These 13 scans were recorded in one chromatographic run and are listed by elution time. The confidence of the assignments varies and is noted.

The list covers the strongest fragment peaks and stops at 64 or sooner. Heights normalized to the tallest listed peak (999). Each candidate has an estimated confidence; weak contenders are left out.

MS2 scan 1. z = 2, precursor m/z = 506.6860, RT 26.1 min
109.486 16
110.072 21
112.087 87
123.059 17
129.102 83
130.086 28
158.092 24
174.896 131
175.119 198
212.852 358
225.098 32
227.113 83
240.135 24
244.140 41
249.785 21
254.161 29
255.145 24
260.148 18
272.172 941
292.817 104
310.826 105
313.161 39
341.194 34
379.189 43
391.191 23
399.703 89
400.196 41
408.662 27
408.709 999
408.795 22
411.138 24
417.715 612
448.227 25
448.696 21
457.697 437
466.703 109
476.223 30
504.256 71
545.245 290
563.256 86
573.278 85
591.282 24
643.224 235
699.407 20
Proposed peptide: SRS(ph)YS(ph)PR
Estimated confidence: 90%
Other contenders: S(ph)RSYS(ph)PR - 5%
The site of the modification is ambiguous.
Monoisotopic mass: 1011.3576 Da
Peak annotations for the leading candidate:
y1 175.12
y2 272.17
b2 244.14
b3 411.14
y1-17 158.09
y2-18 254.16
y2-17 255.15
y3-98 341.19
y4-98 504.26
b2-17 227.11
b3-98 313.16
b4-98 476.22
b5-98 643.22
prec-98^2+ 457.70
imm. R-17 112.09

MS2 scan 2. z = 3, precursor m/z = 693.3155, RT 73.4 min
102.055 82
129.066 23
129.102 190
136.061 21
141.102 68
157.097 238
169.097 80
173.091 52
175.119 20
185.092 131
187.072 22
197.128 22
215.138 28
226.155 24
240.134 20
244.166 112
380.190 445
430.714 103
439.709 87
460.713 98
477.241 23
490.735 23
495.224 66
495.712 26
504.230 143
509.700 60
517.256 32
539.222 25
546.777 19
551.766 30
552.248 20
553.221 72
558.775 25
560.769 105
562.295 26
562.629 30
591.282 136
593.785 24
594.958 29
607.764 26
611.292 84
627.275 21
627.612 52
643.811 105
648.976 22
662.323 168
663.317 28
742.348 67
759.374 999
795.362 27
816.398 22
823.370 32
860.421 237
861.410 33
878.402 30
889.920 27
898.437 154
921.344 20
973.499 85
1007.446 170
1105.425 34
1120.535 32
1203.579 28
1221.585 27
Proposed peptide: SPPREGS(ph)QGELTPANSQSR
Estimated confidence: 95%
Other contenders: none in contention
Monoisotopic mass: 2076.9226 Da | Protein: COP9 signalosome complex subunit 1 (GPS1, Q13098) | Location: 468-486
Peak annotations:
y1 175.12
y4 477.24
y5 591.28
y6 662.32
y7 759.37
y7^2+ 380.19
y8 860.42
y8^2+ 430.71
y9 973.50
b2 185.09
b10 1105.43
b10^2+ 553.22
y7-17 742.35
y17-98^2+ 898.44
b9-98 878.40
b9-98^2+ 439.71
b10-98 1007.45
b10-98^2+ 504.23
b11-98 1120.54
b11-98^2+ 560.77
b12-98 1221.59
b12-98^2+ 611.29
a2 157.10
internal-PA-28 141.10
internal-PA 169.10
internal-EG 187.07
internal-LT-18 197.13
internal-LT 215.14
imm. E 102.06

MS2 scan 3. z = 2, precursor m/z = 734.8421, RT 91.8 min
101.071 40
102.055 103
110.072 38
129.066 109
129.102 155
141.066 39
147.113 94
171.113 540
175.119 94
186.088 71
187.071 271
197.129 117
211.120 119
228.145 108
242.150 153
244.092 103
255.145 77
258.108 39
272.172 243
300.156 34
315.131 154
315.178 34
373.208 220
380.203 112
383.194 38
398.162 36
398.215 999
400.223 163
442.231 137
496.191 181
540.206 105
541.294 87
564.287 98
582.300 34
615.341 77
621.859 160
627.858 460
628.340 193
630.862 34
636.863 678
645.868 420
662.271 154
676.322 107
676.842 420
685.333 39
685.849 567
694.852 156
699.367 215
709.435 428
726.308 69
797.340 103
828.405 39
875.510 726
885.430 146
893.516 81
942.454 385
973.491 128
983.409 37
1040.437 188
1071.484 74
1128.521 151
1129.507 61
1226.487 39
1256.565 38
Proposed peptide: ARST(ph)PS(ph)PVLQPR
Estimated confidence: 98%
Other contenders: none in contention
Monoisotopic mass: 1467.6636 Da | Protein: Histone-lysine N-methyltransferase, H3 lysine-79 specific (DOT1L, Q8TEK3) | Location: 897-908
Peak annotations:
y1 175.12
y2 272.17
y6 709.44
y8 973.49
b2 228.15
b3 315.18
b4 496.19
y2-17 255.15
y8-98 875.51
b2-17 211.12
b4-98 398.22
b6-98 662.27
prec-98^2+ 685.85
imm. Q 101.07

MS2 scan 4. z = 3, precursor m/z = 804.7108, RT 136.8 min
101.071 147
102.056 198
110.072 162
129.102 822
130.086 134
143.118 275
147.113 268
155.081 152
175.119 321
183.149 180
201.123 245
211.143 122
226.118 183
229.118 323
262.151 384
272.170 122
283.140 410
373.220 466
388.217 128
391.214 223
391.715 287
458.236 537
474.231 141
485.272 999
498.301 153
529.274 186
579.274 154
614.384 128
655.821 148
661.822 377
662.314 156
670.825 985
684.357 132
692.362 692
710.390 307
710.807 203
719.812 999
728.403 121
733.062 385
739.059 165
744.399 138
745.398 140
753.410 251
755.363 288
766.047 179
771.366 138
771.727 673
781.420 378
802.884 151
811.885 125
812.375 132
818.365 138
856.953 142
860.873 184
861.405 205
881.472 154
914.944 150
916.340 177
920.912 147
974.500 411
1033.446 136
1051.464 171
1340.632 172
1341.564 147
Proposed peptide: TGKEYIPGQPPLSQSSDSS(ph)PTR
Estimated confidence: 45%
Other contenders: TGKEYIPGQPPLSQS(ph)SDSSPTR - 15%; TGKEYIPGQPPLSQSSDS(ph)SPTR - 15%; TGKEYIPGQPPLSQSS(ph)DSSPTR - 10%
The site of the modification is ambiguous.
Protein: Bifunctional glutamate/proline--tRNA ligase (EPRS1, P07814) | Location: 868-889
Peak annotations for the leading candidate:
y1 175.12
y3 373.22
y8 916.34
y12 1341.56
y13^2+ 719.81
y16^2+ 860.87
b5 579.27
b6 692.36
b9 974.50
y5-98 529.27
y8-98 818.37
y10-98 1033.45
y13-98 1340.63
y13-98^2+ 670.83
y13-18^2+ 710.81
y16-98^2+ 811.89
internal-PGQ 283.14
imm. Q 101.07
imm. E 102.06

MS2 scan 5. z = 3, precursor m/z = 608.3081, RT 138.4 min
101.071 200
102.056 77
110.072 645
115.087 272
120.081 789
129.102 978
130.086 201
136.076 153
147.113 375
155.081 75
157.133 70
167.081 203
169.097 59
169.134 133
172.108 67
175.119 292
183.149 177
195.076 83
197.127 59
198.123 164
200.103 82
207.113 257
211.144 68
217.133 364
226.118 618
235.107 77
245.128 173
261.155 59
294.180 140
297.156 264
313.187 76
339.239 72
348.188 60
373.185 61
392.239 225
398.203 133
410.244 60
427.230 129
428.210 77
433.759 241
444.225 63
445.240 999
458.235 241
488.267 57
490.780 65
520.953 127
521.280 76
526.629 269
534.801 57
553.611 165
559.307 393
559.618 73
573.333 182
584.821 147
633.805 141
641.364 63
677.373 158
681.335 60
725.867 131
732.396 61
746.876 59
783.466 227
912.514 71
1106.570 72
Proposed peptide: FPQALTSNT(ph)PLKPSNK
Estimated confidence: 95%
Other contenders: none in contention
Monoisotopic mass: 1821.9026 Da | Protein: Inner nuclear membrane protein Man1 (LEMD3, Q9Y2U8) | Location: 875-890
Peak annotations:
y1 147.11
y2 261.16
y3 348.19
y4 445.24
y5 573.33
y7 783.47
y7^2+ 392.24
y11^2+ 633.81
y13^2+ 725.87
b2 245.13
b3 373.19
b4 444.23
y1-18 129.10
y1-17 130.09
y4-18 427.23
y4-17 428.21
y8-98^2+ 433.76
y9-98^2+ 490.78
y11-98^2+ 584.82
y12-98^2+ 641.36
b12-17^2+ 681.34
a2 217.13
internal-PQA 297.16
internal-QAL 313.19
internal-PLK 339.24
imm. Q 101.07
imm. F 120.08

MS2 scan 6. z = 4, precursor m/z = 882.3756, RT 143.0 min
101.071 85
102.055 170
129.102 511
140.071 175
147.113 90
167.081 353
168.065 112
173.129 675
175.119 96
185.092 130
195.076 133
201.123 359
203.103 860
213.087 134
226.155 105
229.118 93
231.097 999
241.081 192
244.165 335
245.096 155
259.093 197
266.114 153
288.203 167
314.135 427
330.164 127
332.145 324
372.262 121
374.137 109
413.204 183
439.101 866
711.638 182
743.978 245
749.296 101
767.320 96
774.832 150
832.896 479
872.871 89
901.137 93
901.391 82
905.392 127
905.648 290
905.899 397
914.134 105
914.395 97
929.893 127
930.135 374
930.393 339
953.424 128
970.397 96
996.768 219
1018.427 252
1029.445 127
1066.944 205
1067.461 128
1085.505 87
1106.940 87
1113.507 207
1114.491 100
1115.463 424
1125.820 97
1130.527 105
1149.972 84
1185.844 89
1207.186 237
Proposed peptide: QVQSRS(ph)PPAVPS(ph)PPSSTDHSSHFSNFNDNSR
Estimated confidence: 40%
Other contenders: QVQS(ph)RSPPAVPS(ph)PPSSTDHSSHFSNFNDNSR - 15%
The site of the modification is ambiguous.
Peak annotations for the leading candidate:
y1 175.12
y13^2+ 774.83
y18^2+ 1018.43
y19^2+ 1066.94
y19^3+ 711.64
b10 1130.53
b6-17 749.30
b10-17 1113.51
b16-98^2+ 832.90
b16-18^2+ 872.87
a1 101.07

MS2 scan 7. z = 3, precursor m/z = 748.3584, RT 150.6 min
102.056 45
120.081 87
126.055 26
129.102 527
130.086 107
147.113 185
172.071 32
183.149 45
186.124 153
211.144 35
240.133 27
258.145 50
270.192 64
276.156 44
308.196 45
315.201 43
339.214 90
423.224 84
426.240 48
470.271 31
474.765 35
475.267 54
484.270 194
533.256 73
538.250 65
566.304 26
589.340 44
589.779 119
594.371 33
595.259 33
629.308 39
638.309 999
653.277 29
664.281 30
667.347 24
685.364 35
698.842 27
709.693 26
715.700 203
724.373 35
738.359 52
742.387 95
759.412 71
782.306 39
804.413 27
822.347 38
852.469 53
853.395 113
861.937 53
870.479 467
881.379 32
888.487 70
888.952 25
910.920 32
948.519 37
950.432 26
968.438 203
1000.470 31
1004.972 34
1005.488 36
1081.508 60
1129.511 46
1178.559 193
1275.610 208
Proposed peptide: RLS(ph)SASTGKPPLSVEDDFEK
Estimated confidence: 70%
Other contenders: RLSS(ph)ASTGKPPLSVEDDFEK - 25%
The site of the modification is ambiguous.
Peak annotations for the leading candidate:
y1 147.11
y2 276.16
y3 423.22
y4 538.25
y5 653.28
y7 881.38
y9 1081.51
y10 1178.56
y10^2+ 589.78
y11 1275.61
y11^2+ 638.31
b2 270.19
b5 595.26
b10^2+ 533.26
b17^2+ 910.92
y1-18 129.10
y1-17 130.09
y2-18 258.15
y11-18^2+ 629.31
b3-98 339.21
b4-98 426.24
b6-18 664.28
b7-98 685.36
b8-98 742.39
b8-18 822.35
b9-98 870.48
b9-18 950.43
b10-98^2+ 484.27
b12-98^2+ 589.34
b16-98^2+ 804.41
b17-98^2+ 861.94
prec-98^3+ 715.70
internal-PL-28 183.15
internal-GK 186.12
internal-PL 211.14
internal-PPL 308.20
imm. E 102.06
imm. F 120.08

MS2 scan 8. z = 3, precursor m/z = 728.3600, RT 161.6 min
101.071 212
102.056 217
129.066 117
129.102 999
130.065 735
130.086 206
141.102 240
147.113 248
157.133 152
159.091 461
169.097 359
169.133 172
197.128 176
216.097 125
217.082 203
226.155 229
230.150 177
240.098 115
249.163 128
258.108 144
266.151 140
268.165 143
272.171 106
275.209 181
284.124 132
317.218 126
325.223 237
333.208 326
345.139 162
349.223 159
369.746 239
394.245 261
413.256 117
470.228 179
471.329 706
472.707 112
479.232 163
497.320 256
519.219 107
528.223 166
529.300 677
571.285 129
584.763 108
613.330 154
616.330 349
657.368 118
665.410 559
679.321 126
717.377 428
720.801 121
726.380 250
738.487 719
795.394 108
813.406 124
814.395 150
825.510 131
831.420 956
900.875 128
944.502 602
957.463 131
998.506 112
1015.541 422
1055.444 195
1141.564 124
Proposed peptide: TKSNS(ph)LSEQLAINTSPDAVK
Estimated confidence: 45%
Other contenders: TKS(ph)NSLSEQLAINTSPDAVK - 30%; TKSNSLS(ph)EQLAINTSPDAVK - 25%
The site of the modification is ambiguous.
Protein: FK506-binding protein 15 (FKBP15, Q5T1M5) | Location: 342-361
Peak annotations for the leading candidate:
y1 147.11
y3 317.22
y5 529.30
y6 616.33
y7 717.38
y8 831.42
y9 944.50
y10 1015.54
b2 230.15
b9 1055.44
b9^2+ 528.22
b10^2+ 584.76
y1-18 129.10
y1-17 130.09
y8-18 813.41
y8-17 814.40
y10-17 998.51
b6-98 613.33
b9-98 957.46
b9-98^2+ 479.23
b9-18^2+ 519.22
internal-PDA 284.12
internal-SEQ 345.14
imm. Q 101.07
imm. E 102.06

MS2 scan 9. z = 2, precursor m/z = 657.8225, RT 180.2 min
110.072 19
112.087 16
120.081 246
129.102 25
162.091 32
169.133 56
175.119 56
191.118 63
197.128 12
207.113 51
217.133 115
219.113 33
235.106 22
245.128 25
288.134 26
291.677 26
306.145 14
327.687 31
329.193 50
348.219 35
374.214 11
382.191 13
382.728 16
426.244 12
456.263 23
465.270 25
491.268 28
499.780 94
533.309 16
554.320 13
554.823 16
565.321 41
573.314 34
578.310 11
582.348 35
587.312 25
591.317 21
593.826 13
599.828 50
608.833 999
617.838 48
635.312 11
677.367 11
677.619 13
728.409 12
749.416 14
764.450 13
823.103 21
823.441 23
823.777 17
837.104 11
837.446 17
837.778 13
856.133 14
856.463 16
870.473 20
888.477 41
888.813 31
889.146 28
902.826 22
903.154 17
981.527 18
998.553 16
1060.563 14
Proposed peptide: AFSFS(ph)LPRPGR
Estimated confidence: 99%
Other contenders: none in contention
Monoisotopic mass: 1313.6282 Da | Protein: RAS guanyl-releasing protein 2 (RASGRP2, Q7LDG7) | Location: 574-584
Peak annotations:
y1 175.12
y3 329.19
y5 582.35
y5^2+ 291.68
y6^2+ 348.22
b2 219.11
b3 306.15
y5-17 565.32
y7-98 764.45
y7-98^2+ 382.73
y8-98^2+ 456.26
y9-98 998.55
y9-98^2+ 499.78
y10-98^2+ 573.31
b3-18 288.13
b6-98 635.31
b8-98 888.48
a2 191.12
prec-98^2+ 608.83
internal-FS-28 207.11
internal-FS 235.11
imm. R-17 112.09
imm. F 120.08

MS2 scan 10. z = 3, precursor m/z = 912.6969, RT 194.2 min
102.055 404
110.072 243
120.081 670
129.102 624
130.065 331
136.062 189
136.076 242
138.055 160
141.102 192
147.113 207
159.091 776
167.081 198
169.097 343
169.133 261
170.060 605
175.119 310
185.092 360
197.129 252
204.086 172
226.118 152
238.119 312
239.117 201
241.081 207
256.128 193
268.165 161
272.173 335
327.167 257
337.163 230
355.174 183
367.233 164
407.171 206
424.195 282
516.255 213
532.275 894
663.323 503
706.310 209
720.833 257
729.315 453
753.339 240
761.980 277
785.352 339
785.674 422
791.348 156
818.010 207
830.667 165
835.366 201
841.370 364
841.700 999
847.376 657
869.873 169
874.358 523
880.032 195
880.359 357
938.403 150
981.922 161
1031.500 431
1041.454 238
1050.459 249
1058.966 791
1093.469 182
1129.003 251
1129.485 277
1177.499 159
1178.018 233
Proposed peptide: WPAS(ph)PGSHS(ph)NDDFDNWSTFRPR
Estimated confidence: 95%
Other contenders: none in contention
Monoisotopic mass: 2735.0592 Da | Protein: Forkhead box protein O1 (FOXO1, Q12778) | Location: 295-316
Peak annotations:
y1 175.12
y2 272.17
y8^2+ 532.28
y10^2+ 663.32
y11^2+ 720.83
y13^2+ 835.37
b3 355.17
y14-98^2+ 869.87
y15-98^2+ 938.40
y16-98^2+ 981.92
y18-98^2+ 1058.97
b3-18 337.16
b4-98 424.20
prec-98^3+ 880.03
imm. H 110.07
imm. F 120.08
imm. W 159.09
prec-98^3+ isotope 880.36

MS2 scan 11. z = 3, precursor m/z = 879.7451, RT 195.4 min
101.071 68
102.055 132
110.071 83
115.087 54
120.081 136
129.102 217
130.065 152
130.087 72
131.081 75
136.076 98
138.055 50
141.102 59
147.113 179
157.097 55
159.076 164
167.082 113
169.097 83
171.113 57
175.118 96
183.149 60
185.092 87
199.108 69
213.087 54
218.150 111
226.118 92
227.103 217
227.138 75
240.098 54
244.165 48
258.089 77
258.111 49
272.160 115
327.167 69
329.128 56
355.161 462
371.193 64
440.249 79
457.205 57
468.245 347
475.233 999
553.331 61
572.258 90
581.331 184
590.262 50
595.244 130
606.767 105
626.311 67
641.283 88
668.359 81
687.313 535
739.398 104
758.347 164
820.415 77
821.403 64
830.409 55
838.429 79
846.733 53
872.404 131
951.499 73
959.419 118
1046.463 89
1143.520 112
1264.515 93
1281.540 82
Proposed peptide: SAIPEQIISSTLSS(ph)PSSNAPDPC(cam)AK
Estimated confidence: 75%
Other contenders: SAIPEQIISSTLS(ph)SPSSNAPDPC(cam)AK - 10%
The site of the modification is ambiguous.
Peak annotations for the leading candidate:
y1 147.11
y2 218.15
y4 475.23
y5 590.26
y6 687.31
y7 758.35
y9 959.42
y10 1046.46
y11^2+ 572.26
b2 159.08
b3 272.16
b6 626.31
b7 739.40
y1-18 129.10
y1-17 130.09
y12-98^2+ 606.77
a2 131.08
a3 244.17
internal-AP-28 141.10
internal-PS-28 157.10
internal-PS-18 167.08
internal-AP 169.10
internal-PS 185.09
internal-PE-28 199.11
internal-PD 213.09
internal-PE 227.10
internal-PC(cam) 258.09
internal-PC(cam)A 329.13
internal-PEQ 355.16
internal-EQI 371.19
internal-PSSNA 457.21
internal-IPEQ 468.25
internal-PEQII 581.33
internal-PEQIIS 668.36
imm. Q 101.07
imm. E 102.06

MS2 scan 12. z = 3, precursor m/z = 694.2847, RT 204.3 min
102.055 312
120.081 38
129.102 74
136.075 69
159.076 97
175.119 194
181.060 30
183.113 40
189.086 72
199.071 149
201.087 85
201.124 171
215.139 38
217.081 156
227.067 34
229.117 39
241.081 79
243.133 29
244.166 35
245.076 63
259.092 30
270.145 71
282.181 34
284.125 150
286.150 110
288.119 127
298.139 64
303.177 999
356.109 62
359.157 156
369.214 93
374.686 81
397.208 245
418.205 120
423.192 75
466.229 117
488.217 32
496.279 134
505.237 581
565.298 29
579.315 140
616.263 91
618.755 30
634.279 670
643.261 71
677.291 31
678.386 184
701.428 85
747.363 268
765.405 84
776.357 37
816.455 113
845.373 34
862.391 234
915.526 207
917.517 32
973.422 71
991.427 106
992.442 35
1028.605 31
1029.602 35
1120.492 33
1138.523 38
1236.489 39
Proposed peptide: VDS(ph)LVS(ph)LSEEDLESDQR
Estimated confidence: 70%
Other contenders: VDS(ph)LVSLS(ph)EEDLESDQR - 25%
The site of the modification is ambiguous.
Protein: A-kinase anchor protein 13 (AKAP13, Q12802) | Location: 1640-1656
Peak annotations for the leading candidate:
y1 175.12
y2 303.18
y3 418.21
y4 505.24
y5 634.28
y6 747.36
y7 862.39
y8 991.43
y2-17 286.15
y5-18 616.26
y8-18 973.42
b3-98 284.13
b4-98 397.21
b5-98 496.28
b7-98 776.36
b9-98 992.44
internal-LS-18 183.11
internal-SE-28 189.09
internal-SE-18 199.07
internal-LS 201.12
internal-LE-28 215.14
internal-SE 217.08
internal-ED-18 227.07
internal-DL 229.12
internal-EE-18 241.08
internal-LE 243.13
internal-ED 245.08
internal-EE 259.09
imm. E 102.06

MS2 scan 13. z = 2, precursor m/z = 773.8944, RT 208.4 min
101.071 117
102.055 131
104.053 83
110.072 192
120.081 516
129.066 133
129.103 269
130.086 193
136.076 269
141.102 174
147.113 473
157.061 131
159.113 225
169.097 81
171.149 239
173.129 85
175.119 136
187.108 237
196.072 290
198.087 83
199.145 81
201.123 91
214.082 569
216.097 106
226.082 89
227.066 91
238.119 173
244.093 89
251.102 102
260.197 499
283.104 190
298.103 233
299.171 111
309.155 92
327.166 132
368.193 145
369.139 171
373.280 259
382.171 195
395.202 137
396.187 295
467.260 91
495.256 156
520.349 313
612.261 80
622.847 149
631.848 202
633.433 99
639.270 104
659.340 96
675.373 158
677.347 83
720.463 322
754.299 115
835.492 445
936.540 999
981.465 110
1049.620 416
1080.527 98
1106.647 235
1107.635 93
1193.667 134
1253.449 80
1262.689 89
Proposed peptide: VSS(ph)SGLTDSLFILK
Estimated confidence: 90%
Other contenders: VSSS(ph)GLTDSLFILK - 5%
The site of the modification is ambiguous.
Monoisotopic mass: 1545.7691 Da | Protein: DENN domain-containing protein 1B (DENND1B, Q6P3S1) | Location: 651-664
Peak annotations for the leading candidate:
y1 147.11
y2 260.20
y3 373.28
y4 520.35
y5 633.43
y6 720.46
y7 835.49
y8 936.54
y9 1049.62
y10 1106.65
y11 1193.67
b2 187.11
y1-18 129.10
y1-17 130.09
y12-98 1262.69
y12-98^2+ 631.85
y13-98^2+ 675.37
b2-18 169.10
a2 159.11
internal-SL-28 173.13
internal-SL 201.12
imm. F 120.08

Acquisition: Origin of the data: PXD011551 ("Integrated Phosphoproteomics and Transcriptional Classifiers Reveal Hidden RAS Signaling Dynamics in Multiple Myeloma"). Biological source: Homo sapiens. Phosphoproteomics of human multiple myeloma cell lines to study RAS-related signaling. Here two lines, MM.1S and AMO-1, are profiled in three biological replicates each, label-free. Recorded for this sample: health: multiple myeloma; strain: AMO-1; extract: phosphopeptide enrichment (Fe3+-IMAC). The proteins had been digested by trypsin. The fragmentation method was HCD, and the measurements were made on Q Exactive Plus.